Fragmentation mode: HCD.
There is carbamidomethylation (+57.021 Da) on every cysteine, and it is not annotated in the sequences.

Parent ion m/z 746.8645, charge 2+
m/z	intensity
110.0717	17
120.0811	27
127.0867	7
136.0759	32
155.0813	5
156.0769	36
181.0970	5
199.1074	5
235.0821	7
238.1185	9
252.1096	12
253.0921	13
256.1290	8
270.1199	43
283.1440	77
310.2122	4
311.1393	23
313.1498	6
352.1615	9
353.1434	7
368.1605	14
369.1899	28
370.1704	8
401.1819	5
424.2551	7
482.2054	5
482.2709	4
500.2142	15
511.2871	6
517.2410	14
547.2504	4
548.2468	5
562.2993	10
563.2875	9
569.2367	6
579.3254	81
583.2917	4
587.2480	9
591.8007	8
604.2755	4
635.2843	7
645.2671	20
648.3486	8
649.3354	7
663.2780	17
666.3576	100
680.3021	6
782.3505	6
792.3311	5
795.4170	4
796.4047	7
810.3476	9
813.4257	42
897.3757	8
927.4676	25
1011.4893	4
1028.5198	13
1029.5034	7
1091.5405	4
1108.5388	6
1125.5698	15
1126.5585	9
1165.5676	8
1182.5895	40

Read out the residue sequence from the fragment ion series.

Precursor m/z 746.8645, charge 2+, neutral mass 1491.714 Da.

y series from the C-terminal end, starting value H2O + H+ (19.018):
y1 156.0769: +137.0591 = H
y2 270.1199: +114.0430 = N
y3 369.1899: +99.0700 = V
y4 482.2709: +113.0810 = L/I
y5 579.3254: +97.0545 = P
y6 666.3576: +87.0322 = S
y7 813.4257: +147.0681 = F
y8 927.4676: +114.0419 = N
y9 1028.5198: +101.0522 = T
y10 1125.5698: +97.0500 = P
y11 1182.5895: +57.0197 = G
What is left from the last y ion to MH+: 310.13 = a mass that would fit F + Y

b series read N-terminus first; origin at a proton (1.007):
b2 311.1393: +310.1320 = a mass that would fit F + Y
b3 368.1605: +57.0212 = G
b 680.3021: +312.1416 = unidentified residues

These steps get as far as [310.1320]GPTNFSPLVNH, leaving the gaps open. Mass does not tell L from I, so L stands for either.

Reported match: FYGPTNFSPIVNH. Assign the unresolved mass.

FY weighs 310.132, for the gap of 310.1320.
Whole peptide: calculated 1491.715 Da, measured 1491.714.

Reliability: high, 99%
Ions assigned: immonium H at 110.0717, immonium F at 120.0811, internal GP-CO at 127.0867, immonium Y at 136.0759, internal GP at 155.0813, y1 at 156.0769, internal PT-H2O at 181.0970, internal PT at 199.1074, internal GPT-H2O at 238.1185, y2-H2O at 252.1096, y2-NH3 at 253.0921, internal GPT at 256.1290, y2 at 270.1199, a2 at 283.1440, internal PIV at 310.2122, b2 at 311.1393, internal PTN at 313.1498, y3-NH3 at 352.1615, b3 at 368.1605, y3 at 369.1899, internal GPTN at 370.1704, internal PIVN at 424.2551, y4 at 482.2709, internal PTNFS at 547.2504, b5-H2O at 548.2468, y5-NH3 at 562.2993, y10 2+ at 563.2875, y5 at 579.3254, y11-NH3 2+ at 583.2917, y11 2+ at 591.8007, y6-H2O at 648.3486, y6-NH3 at 649.3354, b6-NH3 at 663.2780, y6 at 666.3576, b6 at 680.3021, y7-H2O at 795.4170, y7-NH3 at 796.4047, b7-NH3 at 810.3476, y7 at 813.4257, b8-NH3 at 897.3757, y8 at 927.4676, y9-NH3 at 1011.4893, y9 at 1028.5198, y10-NH3 at 1108.5388, y10 at 1125.5698, y11-NH3 at 1165.5676, y11 at 1182.5895